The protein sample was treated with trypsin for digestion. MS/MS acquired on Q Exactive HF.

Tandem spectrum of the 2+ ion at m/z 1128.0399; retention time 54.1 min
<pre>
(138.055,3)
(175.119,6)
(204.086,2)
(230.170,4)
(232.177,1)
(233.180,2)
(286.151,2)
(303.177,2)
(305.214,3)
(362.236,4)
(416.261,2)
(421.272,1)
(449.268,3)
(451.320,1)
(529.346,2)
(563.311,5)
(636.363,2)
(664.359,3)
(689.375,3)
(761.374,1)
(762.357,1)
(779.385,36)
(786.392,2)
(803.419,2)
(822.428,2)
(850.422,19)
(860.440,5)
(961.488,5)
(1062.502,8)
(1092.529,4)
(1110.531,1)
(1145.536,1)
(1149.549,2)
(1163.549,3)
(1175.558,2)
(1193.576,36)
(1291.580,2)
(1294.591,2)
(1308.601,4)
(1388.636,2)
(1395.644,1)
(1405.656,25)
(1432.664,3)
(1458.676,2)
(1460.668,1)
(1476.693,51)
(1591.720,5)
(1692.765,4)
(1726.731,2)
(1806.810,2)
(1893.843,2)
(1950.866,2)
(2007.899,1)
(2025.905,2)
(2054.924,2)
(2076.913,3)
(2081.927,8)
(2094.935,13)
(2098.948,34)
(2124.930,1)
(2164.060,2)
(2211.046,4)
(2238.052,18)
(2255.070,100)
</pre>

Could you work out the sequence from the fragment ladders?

Precursor neutral mass is 2254.065 Da (m/z 1128.0399, charge state 2+).

Take water plus a proton (19.018) as the start and read the y series from the C-terminus:
y1 175.119: +156.101 = R
y2 303.177: +128.058 = Q
y3 416.261: +113.084 = L/I
y4 529.346: +113.085 = L/I
y5 689.375: +160.029 = C(+57.02)
y6 803.419: +114.044 = N
y7 860.440: +57.021 = G
y8 961.488: +101.048 = T
y9 1092.529: +131.041 = M
y10 1193.576: +101.047 = T
y11 1308.601: +115.025 = D
y12 1405.656: +97.055 = P
y13 1476.693: +71.037 = A
y14 1591.720: +115.027 = D
y15 1692.765: +101.045 = T
y16 1806.810: +114.045 = N
y17 1893.843: +87.033 = S
Taking the last y ion from MH+ leaves 361.23 = G with the terminal +304.21

b ladder from the N-terminus, baseline proton = 1.007:
b1 362.236: +361.229 = G with the terminal +304.21
b2 449.268: +87.032 = S
b3 563.311: +114.043 = N
b4 664.359: +101.048 = T
b5 779.385: +115.026 = D
b6 850.422: +71.037 = A
b8 1062.502: +212.080 = a mass that would fit D + P
b9 1163.549: +101.047 = T
b10 1294.591: +131.042 = M
b11 1395.644: +101.053 = T
b ion 1726.731: +331.087 = a gap (residues unknown)

The matching peptide is (tmtpro)-GSNTDAPDTMTGNC(cam)LLQR; 2254.064 Da is its calculated mass. The masses do not tell L from I, so that choice is not read from the ladders.

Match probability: 99%
Marked peaks: y1 (175.12), y2 (303.18), y3 (416.26), y4 (529.35), y5 (689.38), y6 (803.42), y7 (860.44), y8 (961.49), y9 (1092.53), y10 (1193.58), y11 (1308.60), y12 (1405.66), y13 (1476.69), y14 (1591.72), y15 (1692.77), y16 (1806.81), y17 (1893.84), b1 (362.24), b2 (449.27), b3 (563.31), b4 (664.36), b5 (779.39), b6 (850.42), b8 (1062.50), b9 (1163.55), b10 (1294.59), b11 (1395.64), b14 (1726.73), y2-NH3 (286.15), y6-NH3 (786.39), y10-H2O (1175.56), y11-NH3 (1291.58), y12-NH3 (1388.64), y13-H2O (1458.68), b5-H2O (761.37), b5-NH3 (762.36), b9-H2O (1145.54), a2 (421.27), a4 (636.36), a6 (822.43), parent (2255.07), intact tag (305.21)